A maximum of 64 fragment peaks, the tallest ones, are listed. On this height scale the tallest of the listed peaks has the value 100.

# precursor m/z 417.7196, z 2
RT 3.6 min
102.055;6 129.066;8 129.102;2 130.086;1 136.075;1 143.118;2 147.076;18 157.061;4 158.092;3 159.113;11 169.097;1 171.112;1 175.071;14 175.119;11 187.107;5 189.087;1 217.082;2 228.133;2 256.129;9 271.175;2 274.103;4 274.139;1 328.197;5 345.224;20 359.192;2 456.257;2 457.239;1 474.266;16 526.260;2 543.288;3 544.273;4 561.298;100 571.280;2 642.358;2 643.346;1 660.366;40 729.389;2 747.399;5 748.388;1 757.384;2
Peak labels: 175.12 is y_1 | 345.22 is y_3 | 474.27 is y_4 | 561.30 is y_5 | 660.37 is y_6 | 747.40 is y_7 | 175.07 is b_2 | 274.14 is b_3 | 158.09 is y_1-NH3 | 271.18 is y_2-NH3 | 328.20 is y_3-NH3 | 456.26 is y_4-H2O | 457.24 is y_4-NH3 | 543.29 is y_5-H2O | 544.27 is y_5-NH3 | 642.36 is y_6-H2O | 643.35 is y_6-NH3 | 729.39 is y_7-H2O | 157.06 is b_2-H2O | 256.13 is b_3-H2O | 147.08 is a_2 | 143.12 is int(GI-CO) | 159.11 is int(SV-CO) | 169.10 is int(SV-H2O) | 171.11 is int(GI) | 187.11 is int(SV) | 189.09 is int(SE-CO) | 217.08 is int(SE) | 274.10 is int(SEG) | 102.06 is imm. E
First choice: SSVSEGIR
Confidence: very high, 99%
Also possible: -
Modified residues: none
Monoisotopic mass: 833.4243 Da
Bonds covered: 6 of 7
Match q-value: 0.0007
Measured neutral mass: 833.425 Da
Residues the ladder does not order: G6-I7

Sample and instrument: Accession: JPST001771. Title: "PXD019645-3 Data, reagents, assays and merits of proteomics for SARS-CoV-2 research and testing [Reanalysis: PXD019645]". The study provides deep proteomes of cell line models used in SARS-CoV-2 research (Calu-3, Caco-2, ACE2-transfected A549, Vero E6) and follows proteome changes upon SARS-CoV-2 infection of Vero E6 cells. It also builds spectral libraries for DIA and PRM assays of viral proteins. Recorded for this sample: material: cells. The peptides come from proteins digested with trypsin. Instrument = Orbitrap Fusion Lumos.